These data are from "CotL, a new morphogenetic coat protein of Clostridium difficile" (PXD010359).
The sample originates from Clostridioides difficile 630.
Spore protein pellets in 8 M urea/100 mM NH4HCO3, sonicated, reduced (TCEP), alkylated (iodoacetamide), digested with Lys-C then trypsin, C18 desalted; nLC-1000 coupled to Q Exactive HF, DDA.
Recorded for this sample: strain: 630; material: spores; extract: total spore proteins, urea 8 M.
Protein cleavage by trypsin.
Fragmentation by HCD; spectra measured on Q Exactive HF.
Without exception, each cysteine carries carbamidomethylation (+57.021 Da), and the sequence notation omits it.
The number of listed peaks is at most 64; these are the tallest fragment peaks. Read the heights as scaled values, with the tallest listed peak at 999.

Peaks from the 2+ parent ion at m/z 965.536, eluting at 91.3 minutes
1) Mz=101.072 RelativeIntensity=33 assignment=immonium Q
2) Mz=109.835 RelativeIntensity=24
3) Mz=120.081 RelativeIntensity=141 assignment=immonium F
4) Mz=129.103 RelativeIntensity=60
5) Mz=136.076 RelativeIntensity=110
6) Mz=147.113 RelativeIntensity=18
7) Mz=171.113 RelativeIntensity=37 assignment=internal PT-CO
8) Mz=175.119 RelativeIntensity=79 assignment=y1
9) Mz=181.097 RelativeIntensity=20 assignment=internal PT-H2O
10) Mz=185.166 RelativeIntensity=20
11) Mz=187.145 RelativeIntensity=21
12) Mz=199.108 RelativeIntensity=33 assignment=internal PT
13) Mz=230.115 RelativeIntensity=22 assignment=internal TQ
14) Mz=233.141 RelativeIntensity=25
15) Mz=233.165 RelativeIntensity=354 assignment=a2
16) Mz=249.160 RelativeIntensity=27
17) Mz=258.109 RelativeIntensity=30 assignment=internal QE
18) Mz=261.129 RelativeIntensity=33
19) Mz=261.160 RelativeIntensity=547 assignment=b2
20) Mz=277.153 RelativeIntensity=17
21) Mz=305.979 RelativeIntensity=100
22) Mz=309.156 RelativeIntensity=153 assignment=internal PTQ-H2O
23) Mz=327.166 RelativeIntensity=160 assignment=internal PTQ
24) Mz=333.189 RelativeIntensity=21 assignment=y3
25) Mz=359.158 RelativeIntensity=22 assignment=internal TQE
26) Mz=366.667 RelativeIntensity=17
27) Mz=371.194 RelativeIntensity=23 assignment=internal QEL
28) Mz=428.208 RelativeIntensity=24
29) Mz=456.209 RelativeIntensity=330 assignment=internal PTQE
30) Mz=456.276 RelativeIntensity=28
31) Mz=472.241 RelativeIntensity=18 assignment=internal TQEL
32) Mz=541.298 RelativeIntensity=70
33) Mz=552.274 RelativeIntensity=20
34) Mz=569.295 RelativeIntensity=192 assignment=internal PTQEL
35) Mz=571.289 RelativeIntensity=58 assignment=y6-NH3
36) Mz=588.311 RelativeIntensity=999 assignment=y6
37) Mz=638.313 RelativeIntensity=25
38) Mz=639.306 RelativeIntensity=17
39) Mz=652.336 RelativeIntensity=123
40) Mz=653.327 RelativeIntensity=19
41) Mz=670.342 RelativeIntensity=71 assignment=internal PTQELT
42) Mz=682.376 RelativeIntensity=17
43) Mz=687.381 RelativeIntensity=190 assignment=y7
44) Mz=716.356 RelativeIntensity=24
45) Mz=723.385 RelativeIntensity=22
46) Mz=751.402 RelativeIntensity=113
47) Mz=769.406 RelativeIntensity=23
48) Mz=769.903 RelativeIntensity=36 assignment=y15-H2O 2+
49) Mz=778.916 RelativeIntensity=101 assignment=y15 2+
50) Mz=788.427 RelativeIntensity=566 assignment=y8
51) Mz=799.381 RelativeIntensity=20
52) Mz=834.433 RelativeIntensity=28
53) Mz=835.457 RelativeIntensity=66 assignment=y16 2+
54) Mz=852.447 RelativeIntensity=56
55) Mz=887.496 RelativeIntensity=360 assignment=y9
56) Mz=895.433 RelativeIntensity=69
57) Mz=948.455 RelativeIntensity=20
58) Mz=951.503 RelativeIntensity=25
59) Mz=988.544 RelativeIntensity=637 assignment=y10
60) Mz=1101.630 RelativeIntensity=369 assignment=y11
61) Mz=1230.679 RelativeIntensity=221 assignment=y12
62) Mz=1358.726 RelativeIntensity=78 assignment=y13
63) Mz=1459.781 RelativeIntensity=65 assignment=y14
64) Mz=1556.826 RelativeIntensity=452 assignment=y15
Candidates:
1. FLIPTQELTVTVPGTASR (confidence 0.99)
Formula: C87H144N22O27
Matched intensity: 84%
Bonds covered: 13 of 17
Source protein: Subtilisin-like serine germination related protease (cspBA, Q185B9)
Residues: 389-406
Taxon: Clostridioides difficile
Stretches of unproven order: F1-L2, P13-T15, A16-S17